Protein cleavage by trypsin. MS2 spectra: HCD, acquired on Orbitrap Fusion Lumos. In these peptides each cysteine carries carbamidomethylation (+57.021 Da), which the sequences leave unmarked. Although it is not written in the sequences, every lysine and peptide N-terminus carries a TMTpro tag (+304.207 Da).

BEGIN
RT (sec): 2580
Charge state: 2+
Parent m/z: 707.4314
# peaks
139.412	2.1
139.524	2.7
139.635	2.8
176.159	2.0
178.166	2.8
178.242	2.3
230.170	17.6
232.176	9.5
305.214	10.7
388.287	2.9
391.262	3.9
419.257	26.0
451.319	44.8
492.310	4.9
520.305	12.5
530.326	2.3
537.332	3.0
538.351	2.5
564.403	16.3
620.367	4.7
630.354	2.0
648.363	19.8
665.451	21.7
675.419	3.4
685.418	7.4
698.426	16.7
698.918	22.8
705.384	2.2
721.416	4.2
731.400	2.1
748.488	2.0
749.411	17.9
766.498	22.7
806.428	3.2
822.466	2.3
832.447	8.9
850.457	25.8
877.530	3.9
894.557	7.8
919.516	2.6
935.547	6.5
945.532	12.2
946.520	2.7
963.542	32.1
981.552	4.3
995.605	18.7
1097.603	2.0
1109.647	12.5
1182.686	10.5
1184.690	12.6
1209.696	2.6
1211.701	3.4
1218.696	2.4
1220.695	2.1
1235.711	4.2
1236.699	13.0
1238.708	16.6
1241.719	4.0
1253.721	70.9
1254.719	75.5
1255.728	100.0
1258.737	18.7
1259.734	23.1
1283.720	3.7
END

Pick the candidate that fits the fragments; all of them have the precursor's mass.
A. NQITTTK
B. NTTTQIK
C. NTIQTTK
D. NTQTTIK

Option: D; peptide: NTQTTIK. The b and y ions that match come to 4 for A, 8 for B, 6 for C and 12 for D.

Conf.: 0.99
What each peak is: 451.32 [y1 +K]; 564.40 [y2 +I]; 665.45 [y3 +T]; 766.50 [y4 +T]; 894.56 [y5 +Q]; 995.61 [y6 +T]; 419.26 [b1 +N]; 520.31 [b2 +T]; 648.36 [b3 +Q]; 749.41 [b4 +T]; 850.46 [b5 +T]; 963.54 [b6 +I]; 748.49 [y4-H2O]; 877.53 [y5-NH3]; 630.35 [b3-H2O]; 731.40 [b4-H2O]; 832.45 [b5-H2O]; 945.53 [b6-H2O]; 946.52 [b6-NH3]; 391.26 [a1]; 492.31 [a2]; 620.37 [a3]; 721.42 [a4]; 822.47 [a5]; 935.55 [a6]; 698.43 [prec-H2O²⁺]; 698.92 [prec-NH3²⁺]; 305.21 [tag ion]